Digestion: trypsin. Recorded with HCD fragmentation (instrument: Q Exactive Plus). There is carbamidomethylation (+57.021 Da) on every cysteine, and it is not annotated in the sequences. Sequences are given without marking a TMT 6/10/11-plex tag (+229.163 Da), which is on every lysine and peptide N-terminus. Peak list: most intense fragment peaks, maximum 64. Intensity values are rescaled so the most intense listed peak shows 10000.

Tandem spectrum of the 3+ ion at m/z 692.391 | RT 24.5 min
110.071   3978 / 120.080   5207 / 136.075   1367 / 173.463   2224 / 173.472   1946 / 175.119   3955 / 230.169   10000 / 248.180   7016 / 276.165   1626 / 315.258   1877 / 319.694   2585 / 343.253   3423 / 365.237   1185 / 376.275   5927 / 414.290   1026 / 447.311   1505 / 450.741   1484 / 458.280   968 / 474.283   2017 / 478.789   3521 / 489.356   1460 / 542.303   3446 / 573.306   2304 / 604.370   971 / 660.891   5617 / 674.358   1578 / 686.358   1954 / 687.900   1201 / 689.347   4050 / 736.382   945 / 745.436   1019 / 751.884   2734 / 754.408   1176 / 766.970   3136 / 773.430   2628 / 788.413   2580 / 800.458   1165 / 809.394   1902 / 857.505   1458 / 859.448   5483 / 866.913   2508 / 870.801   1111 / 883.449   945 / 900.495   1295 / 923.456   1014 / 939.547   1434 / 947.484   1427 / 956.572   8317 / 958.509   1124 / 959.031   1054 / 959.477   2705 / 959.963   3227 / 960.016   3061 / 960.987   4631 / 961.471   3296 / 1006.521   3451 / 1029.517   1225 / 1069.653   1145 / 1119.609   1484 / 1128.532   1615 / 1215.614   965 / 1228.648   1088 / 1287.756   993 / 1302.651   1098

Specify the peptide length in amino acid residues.
The peptide is 14 residues long.

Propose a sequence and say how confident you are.
1) LCADVAFLPPKETR (0.98)

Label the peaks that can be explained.
immonium F	120.080
y1	175.119
cleaved tag	230.169
y2	276.165
a1	315.258
b1	343.253
y6(2+)	478.789
b4	689.347
y4-NH3	745.436
b5	788.413
b6	859.448
y6-NH3	939.547
y6	956.572
b7	1006.521
y7	1069.653
b8	1119.609
y9	1287.756